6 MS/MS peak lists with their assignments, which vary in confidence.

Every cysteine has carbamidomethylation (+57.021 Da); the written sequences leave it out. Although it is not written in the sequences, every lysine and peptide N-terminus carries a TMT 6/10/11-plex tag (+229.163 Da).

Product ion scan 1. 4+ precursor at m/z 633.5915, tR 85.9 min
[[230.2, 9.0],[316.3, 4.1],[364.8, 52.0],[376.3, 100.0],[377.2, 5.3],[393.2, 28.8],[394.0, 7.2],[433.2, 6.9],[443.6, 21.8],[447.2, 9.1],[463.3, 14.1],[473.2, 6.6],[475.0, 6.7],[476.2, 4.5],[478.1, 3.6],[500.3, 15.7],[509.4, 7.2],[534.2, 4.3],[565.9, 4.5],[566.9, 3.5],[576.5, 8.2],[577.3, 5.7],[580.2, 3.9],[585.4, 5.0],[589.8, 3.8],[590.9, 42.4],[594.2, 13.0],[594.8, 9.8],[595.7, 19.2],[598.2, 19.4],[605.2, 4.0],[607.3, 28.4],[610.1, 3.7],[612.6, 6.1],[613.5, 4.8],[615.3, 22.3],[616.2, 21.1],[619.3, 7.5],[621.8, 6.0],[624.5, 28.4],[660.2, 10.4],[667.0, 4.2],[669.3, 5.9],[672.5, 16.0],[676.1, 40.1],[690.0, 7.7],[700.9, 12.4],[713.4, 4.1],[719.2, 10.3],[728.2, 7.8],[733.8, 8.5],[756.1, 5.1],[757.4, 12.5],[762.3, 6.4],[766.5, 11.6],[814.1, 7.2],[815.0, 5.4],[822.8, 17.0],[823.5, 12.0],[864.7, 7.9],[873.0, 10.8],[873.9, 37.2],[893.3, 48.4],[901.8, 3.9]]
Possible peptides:
1. ATAPVSFNYYGMITGPPASK picked at isotope +1 (0.99)
Ion assignments: 364.8 -> y(5)^2+; 376.3 -> y(1); 377.2 -> y(1) M+1; 393.2 -> y(6)^2+; 463.3 -> y(2); 473.2 -> b(3); 590.9 -> b(9)^2+; 594.2 -> y(10)^2+; 672.5 -> b(10)^2+; 676.1 -> y(11)^2+; 700.9 -> b(11)^2+; 757.4 -> y(12)^2+ or b(12)-H2O^2+; 766.5 -> b(12)^2+; 822.8 -> b(13)^2+; 873.9 -> b(14)^2+; 893.3 -> b(15)-H2O^2+

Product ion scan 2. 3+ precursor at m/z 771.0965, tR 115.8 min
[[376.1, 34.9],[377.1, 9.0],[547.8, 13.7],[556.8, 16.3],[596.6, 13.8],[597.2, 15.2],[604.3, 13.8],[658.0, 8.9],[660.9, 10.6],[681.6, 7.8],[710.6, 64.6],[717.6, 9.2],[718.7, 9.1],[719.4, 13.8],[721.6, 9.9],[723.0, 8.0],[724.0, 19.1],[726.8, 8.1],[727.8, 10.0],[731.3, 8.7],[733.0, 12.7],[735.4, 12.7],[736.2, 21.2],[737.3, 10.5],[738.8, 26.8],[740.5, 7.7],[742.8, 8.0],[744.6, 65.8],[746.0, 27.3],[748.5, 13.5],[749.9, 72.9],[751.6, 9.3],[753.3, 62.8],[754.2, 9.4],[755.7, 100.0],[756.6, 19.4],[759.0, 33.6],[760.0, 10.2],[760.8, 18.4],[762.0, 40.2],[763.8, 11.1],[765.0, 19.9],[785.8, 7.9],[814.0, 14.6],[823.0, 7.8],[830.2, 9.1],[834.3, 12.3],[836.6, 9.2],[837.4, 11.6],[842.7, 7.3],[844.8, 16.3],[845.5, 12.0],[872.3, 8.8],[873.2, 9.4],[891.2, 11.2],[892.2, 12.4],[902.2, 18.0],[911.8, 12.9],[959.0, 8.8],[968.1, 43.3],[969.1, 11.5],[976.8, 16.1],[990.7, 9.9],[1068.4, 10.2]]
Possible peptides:
1. AGVAFFEAAVQVGTEDLK picked at isotope +1 (0.99)
Ion assignments: 376.1 -> y(1); 377.1 -> y(1) M+1; 604.3 -> y(3); 660.9 -> b(11)^2+; 710.6 -> b(12)^2+; 738.8 -> b(13)^2+; 744.6 -> y(12)^2+; 765.0 -> prec-H2O^3+; 834.3 -> y(5); 892.2 -> y(14)^2+; 911.8 -> b(16)^2+; 968.1 -> b(17)^2+; 990.7 -> y(7)

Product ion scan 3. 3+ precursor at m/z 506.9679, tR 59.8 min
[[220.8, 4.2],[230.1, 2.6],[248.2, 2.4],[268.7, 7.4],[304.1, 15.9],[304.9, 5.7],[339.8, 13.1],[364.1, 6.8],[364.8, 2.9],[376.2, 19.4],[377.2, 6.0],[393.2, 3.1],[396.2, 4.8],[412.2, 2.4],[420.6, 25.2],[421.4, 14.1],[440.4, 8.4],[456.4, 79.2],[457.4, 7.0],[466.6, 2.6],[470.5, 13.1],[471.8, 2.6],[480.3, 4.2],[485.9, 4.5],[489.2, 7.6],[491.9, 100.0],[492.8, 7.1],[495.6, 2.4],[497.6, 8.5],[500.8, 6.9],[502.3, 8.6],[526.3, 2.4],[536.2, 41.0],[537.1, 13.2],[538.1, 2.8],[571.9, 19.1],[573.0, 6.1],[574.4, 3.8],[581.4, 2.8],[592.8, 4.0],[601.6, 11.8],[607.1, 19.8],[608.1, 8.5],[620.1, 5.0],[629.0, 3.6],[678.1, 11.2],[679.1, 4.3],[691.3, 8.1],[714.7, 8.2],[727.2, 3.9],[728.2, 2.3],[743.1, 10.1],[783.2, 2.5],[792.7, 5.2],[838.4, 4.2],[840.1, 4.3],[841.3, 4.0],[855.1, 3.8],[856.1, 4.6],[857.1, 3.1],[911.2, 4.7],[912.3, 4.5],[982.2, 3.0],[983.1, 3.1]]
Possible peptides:
1. QQQLLAACK picked at isotope +1 (0.99)
Ion assignments: 304.1 -> y(3)^2+; 339.8 -> y(4)^2+; 376.2 -> y(1); 377.2 -> y(1) M+1; 396.2 -> y(5)^2+; 420.6 -> b(5)^2+; 456.4 -> b(6)^2+; 491.9 -> b(7)^2+; 536.2 -> y(2); 537.1 -> y(2) M+1; 571.9 -> b(8)^2+; 607.1 -> y(3); 608.1 -> y(3) M+1; 678.1 -> y(4); 679.1 -> y(4) M+1; 727.2 -> b(4); 728.2 -> b(4) M+1

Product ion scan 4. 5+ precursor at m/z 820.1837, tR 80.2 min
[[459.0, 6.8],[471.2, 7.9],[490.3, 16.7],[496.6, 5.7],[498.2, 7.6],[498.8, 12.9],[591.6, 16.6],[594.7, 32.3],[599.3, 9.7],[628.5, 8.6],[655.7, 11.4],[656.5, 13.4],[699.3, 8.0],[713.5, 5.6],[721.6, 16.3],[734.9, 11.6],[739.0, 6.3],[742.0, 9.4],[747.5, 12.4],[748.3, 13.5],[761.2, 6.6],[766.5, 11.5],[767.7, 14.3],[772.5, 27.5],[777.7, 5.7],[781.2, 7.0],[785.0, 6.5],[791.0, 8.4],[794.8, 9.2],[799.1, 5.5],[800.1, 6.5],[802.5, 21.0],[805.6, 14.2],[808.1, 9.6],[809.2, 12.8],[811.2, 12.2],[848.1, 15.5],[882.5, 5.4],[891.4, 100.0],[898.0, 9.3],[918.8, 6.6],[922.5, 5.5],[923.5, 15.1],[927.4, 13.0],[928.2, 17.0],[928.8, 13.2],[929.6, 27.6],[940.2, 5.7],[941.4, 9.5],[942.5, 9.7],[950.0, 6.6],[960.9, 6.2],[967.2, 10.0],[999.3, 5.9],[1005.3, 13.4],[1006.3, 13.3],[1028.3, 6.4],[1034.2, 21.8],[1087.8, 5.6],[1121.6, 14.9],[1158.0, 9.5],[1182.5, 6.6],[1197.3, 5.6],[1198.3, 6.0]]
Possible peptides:
1. QISYNCSDLDQSNVTEETPEGEEHPVADTENK picked at isotope +3 (0.85)
Ion assignments: 471.2 -> b(2); 490.3 -> y(2); 721.6 -> b(4); 891.4 -> y(14)^2+; 941.4 -> y(15)^2+

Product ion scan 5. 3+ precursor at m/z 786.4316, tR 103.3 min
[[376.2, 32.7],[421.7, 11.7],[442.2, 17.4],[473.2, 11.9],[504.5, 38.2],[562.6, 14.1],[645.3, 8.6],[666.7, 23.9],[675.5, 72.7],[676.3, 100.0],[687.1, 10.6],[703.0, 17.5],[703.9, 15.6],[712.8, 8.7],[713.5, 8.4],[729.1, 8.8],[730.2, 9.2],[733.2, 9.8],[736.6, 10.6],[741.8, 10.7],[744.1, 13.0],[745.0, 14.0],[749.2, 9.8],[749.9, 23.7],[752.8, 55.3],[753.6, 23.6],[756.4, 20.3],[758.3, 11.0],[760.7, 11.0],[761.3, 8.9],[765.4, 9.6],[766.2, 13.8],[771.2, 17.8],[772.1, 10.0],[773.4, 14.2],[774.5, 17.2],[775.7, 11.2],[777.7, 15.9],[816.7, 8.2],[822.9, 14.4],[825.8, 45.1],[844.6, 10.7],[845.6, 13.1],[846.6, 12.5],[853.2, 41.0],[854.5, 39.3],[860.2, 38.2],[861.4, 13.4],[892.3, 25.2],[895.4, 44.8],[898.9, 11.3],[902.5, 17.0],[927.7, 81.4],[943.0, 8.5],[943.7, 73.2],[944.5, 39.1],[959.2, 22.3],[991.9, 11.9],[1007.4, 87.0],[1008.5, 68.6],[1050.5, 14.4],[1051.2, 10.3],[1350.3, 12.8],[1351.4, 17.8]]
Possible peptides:
1. IAVVTFFPEN(+0.98)GVSDFQK (0.75)
Ion assignments: 376.2 -> y(1); 562.6 -> y(8)^2+; 676.3 -> y(10)^2+; 749.2 -> y(11)^2+ or y(4)-NH3; 752.8 -> b(12)^2+; 766.2 -> y(4); 822.9 -> y(12)^2+; 853.2 -> y(5); 860.2 -> b(6); 861.4 -> b(6) M+1; 927.7 -> b(15)^2+; 1007.4 -> b(7); 1008.5 -> b(7) M+1

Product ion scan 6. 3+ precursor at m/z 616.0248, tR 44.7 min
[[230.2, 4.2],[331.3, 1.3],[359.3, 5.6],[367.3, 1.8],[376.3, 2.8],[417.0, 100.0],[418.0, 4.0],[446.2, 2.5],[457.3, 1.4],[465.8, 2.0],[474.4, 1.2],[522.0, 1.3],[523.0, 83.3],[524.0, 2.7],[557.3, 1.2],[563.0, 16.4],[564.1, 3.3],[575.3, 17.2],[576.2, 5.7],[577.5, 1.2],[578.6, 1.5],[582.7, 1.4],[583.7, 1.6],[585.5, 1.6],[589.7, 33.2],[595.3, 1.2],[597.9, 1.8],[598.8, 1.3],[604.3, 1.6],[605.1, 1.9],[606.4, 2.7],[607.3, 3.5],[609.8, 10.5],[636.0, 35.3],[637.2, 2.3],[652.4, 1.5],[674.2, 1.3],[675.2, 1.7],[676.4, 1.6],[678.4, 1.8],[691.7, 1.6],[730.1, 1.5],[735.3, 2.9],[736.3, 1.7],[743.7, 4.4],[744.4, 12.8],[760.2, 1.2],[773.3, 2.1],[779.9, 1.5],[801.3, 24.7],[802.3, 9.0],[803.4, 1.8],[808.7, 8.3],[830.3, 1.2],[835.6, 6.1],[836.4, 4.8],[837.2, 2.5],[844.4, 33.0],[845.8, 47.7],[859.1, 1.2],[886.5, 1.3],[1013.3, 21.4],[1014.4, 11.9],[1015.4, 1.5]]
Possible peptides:
1. ESEPEPDVKK picked at isotope +1 (0.99)
Ion assignments: 376.3 -> y(1); 417.0 -> y(3)^2+; 446.2 -> b(2); 523.0 -> y(5)^2+; 575.3 -> b(3); 576.2 -> b(3) M+1; 609.8 -> prec-H2O^3+; 636.0 -> y(7)^2+; 744.4 -> y(9)^2+; 801.3 -> b(5); 802.3 -> b(5) M+1; 1013.3 -> b(7); 1014.4 -> b(7) M+1

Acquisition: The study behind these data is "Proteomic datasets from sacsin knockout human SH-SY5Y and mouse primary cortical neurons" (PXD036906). The specimen is from Mus musculus. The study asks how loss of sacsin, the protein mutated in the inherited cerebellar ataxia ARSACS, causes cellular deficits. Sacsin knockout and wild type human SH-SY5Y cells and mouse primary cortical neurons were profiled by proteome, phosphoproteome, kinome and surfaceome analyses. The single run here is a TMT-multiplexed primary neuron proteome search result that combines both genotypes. Proteins were proteolysed with trypsin. The spectra were recorded with CID fragmentation. The fragment scans are low resolution (about ±0.5 m/z).